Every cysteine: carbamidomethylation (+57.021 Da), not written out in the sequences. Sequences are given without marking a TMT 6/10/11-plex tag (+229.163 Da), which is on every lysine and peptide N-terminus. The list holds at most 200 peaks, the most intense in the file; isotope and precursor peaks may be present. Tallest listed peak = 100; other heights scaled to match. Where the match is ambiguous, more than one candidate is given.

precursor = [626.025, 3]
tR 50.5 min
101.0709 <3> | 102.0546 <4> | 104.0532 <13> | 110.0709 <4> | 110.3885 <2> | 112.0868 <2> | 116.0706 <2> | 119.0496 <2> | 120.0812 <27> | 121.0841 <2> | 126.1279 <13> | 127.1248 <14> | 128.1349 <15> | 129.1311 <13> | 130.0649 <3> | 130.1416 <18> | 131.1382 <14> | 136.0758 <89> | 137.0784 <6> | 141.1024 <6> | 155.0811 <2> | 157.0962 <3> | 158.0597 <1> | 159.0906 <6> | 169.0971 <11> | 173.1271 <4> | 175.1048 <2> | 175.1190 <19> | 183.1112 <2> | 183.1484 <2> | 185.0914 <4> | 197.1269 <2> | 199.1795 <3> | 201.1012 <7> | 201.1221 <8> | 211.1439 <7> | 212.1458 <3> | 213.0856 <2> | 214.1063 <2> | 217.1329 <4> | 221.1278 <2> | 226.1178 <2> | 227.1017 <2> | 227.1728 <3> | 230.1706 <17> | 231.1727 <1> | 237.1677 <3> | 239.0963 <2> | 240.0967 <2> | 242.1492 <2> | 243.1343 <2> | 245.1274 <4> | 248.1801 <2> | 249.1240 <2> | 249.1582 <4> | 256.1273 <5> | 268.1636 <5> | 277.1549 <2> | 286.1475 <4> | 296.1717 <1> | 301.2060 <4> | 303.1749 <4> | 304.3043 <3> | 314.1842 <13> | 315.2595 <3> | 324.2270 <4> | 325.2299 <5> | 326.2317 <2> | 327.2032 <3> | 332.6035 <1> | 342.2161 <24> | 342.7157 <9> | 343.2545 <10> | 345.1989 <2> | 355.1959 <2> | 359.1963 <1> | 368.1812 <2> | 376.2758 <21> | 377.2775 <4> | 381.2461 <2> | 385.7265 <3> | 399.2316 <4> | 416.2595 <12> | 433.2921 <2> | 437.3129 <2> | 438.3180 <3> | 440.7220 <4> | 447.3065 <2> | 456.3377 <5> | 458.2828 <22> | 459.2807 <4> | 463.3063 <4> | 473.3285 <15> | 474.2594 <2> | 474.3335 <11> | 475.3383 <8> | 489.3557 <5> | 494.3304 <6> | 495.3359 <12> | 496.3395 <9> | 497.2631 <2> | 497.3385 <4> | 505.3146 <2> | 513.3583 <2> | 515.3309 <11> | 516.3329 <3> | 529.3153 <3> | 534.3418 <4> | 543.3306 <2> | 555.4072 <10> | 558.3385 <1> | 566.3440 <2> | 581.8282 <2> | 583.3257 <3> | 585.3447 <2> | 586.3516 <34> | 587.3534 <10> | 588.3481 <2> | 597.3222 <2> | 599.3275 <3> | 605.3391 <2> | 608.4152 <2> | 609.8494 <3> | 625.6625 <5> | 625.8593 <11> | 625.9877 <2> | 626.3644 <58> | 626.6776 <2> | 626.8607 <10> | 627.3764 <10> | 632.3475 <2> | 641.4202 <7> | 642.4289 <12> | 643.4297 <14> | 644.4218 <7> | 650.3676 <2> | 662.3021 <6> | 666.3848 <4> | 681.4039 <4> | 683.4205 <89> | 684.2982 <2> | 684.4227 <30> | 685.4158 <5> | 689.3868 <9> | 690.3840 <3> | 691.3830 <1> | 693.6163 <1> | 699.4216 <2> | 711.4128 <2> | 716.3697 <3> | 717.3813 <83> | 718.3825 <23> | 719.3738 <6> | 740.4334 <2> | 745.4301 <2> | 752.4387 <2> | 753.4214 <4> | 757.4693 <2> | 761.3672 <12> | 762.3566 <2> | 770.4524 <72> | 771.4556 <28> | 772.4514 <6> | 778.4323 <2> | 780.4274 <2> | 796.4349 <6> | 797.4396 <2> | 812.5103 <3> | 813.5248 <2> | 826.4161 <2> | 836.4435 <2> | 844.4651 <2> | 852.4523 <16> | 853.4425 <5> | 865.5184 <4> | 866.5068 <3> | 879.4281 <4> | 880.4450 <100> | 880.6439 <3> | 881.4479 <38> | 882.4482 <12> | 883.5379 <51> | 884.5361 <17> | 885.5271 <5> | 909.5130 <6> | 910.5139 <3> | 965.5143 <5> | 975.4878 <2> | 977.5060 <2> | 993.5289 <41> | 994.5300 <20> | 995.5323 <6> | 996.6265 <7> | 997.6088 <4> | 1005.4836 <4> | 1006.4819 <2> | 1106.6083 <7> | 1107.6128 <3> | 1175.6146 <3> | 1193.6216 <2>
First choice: IN[Deamidated]AGMYILSPAVLQR 0.99
Modified residues: deamidation on N2
Calculated monoisotopic mass: 1875.0491 Da
Bonds covered: 12 of 14
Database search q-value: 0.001
Taxon: Rattus norvegicus
Neutral mass: 1875.053 Da
Residues the ladder does not order: G4-M5, P10-A11
Peak assignments:
b6 880.4450
imm Y 136.0758
y6 683.4205
b5 717.3813
y7 770.4524
y8 883.5379
b7 993.5289
b6 isotope 881.4479
y6 isotope 684.4227
y7 isotope 771.4556
y6++ 342.2161
b5 isotope 718.3825
b2 458.2828
b7 isotope 994.5300
y1 175.1190
tag reporter 130.1416
y8 isotope 884.5361
intact tag 230.1706
a6 852.4523
tag reporter 128.1349
tag reporter 127.1248
tag reporter 131.1382
tag reporter 126.1279
imm M 104.0532
tag reporter 129.1311
b6 2nd isotope 882.4482
y3 416.2595
y4 515.3309
int(PA) 169.0971
b1 343.2545
a5 689.3868
y6++ isotope 342.7157
int(LS) 201.1221
y9 996.6265
b8 1106.6083
b7 2nd isotope 995.5323
int(PA-CO) 141.1024
imm Y isotope 137.0784
int(SPA) 256.1273
int(PAV) 268.1636
int(YI-CO) 249.1582
y2 303.1749
y3-NH3 399.2316
y7-NH3 753.4214
y8-H2O 865.5184
int(SP) 185.0914
int(LS-CO) 173.1271
int(SP-CO) 157.0962
a5 isotope 690.3840
b3 529.3153
a1 315.2595
y7++ 385.7265
b8 isotope 1107.6128
y4 isotope 516.3329
y8-NH3 866.5068
imm Q 101.0709
int(YI) 277.1549
int(LQ) 242.1492
int(SPAV) 355.1959
imm R-NH3 112.0868
int(LS-H2O) 183.1112
y7-H2O 752.4387
intact tag isotope 231.1727
a5 2nd isotope 691.3830

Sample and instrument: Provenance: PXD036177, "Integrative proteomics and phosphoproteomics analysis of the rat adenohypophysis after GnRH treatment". The sample is from Rattus norvegicus. Sample conditions: material: adenohypophysis; multiplexed conditions: negative control and GnRH (gonadorelin) treated. The peptides come from proteins digested with trypsin. Spectra were acquired by HCD fragmentation; the instrument was Q Exactive HF.